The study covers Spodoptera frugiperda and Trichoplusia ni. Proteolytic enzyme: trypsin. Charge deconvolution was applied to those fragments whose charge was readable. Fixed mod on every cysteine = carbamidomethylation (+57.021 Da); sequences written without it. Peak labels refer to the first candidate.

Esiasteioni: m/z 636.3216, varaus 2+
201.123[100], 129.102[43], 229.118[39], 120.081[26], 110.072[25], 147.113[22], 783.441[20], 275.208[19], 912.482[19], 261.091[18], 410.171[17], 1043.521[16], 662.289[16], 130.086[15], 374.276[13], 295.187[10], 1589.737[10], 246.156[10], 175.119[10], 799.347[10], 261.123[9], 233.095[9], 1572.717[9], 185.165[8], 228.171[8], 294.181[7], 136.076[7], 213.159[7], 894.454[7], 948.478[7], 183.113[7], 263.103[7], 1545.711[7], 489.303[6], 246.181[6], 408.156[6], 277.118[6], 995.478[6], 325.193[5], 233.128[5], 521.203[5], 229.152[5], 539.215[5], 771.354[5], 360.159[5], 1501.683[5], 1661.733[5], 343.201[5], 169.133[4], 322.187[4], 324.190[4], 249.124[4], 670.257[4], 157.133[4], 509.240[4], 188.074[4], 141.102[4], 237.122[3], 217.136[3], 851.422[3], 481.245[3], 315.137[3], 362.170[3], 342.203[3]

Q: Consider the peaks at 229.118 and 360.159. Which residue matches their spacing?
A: For a gap of 131.041, the match is methionine (M), with residue mass 131.040.

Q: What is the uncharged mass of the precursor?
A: The neutral mass is 1270.629 Da, from (m/z − 1.00728) × 2.

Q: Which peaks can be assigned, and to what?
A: 147.11 -> y1 +K | 275.21 -> y2 +K | 374.28 -> y3 +V | 489.30 -> y4 +D | 783.44 -> y6 +FF | 912.48 -> y7 +E | 1043.52 -> y8 +M | 229.12 -> b2 +DL | 360.16 -> b3 +M | 129.10 -> y1-H2O | 130.09 -> y1-NH3 | 201.12 -> a2 | 228.17 -> int VK | 233.10 -> int ME-CO | 249.12 -> int EF-CO | 261.09 -> int ME | 263.10 -> int FD | 277.12 -> int EF | 362.17 -> int FDV | 408.16 -> int MEF | 410.17 -> int FFD | 509.24 -> int FFDV | 539.22 -> int EFFD | 120.08 -> F immonium

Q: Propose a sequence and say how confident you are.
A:
1) DLMEFFDVKK | secure